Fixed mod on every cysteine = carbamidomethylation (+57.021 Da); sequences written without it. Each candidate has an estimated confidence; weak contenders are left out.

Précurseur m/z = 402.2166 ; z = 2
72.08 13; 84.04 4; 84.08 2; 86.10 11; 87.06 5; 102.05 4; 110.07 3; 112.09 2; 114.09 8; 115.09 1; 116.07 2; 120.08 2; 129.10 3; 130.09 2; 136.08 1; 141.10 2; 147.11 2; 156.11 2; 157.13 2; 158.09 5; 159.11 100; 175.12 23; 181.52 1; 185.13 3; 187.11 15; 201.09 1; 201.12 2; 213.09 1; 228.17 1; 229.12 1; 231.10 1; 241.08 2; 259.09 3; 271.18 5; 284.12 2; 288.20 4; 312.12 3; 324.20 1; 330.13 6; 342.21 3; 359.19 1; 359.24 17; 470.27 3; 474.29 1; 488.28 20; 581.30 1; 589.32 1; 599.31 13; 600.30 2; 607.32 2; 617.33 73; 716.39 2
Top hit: SVEEALR - confident
Mods: none | Matched intensity: 88% | Cleavages seen: 6 of 6 | Protein match: Peroxiredoxin PRX3 (PRX3, A0A125YZK4) | Position in protein: 233-239 | Protein's organism: Toxoplasma gondii | Neutral mass: 802.419 Da | Residues the ladder does not order: none
Fragment assignments: 175.12 [y1]; 288.20 [y2]; 359.24 [y3]; 488.28 [y4]; 617.33 [y5]; 716.39 [y6]; 187.11 [b2]; 158.09 [y1-17]; 271.18 [y2-17]; 342.21 [y3-17]; 470.27 [y4-18]; 599.31 [y5-18]; 600.30 [y5-17]; 159.11 [a2]; 157.13 [AL-28 internal]; 185.13 [AL internal]; 201.09 [EA internal]; 201.12 [VE-28 internal]; 229.12 [VE internal]; 231.10 [EE-28 internal]; 241.08 [EE-18 internal]; 259.09 [EE internal]; 312.12 [EEA-18 internal]; 330.13 [EEA internal]; 72.08 [imm V]; 84.04 [imm E-18]; 86.10 [imm L/I]; 102.05 [imm E]; 112.09 [imm R-17]

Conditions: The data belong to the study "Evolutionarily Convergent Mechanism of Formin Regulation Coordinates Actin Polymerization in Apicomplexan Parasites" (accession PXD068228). The material is from Toxoplasma gondii ME49. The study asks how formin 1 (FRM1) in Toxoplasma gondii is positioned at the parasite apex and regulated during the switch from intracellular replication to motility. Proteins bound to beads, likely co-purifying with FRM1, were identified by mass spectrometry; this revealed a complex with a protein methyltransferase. Proteolysis: trypsin. The mass spectrometer used for acquisition was Orbitrap Eclipse.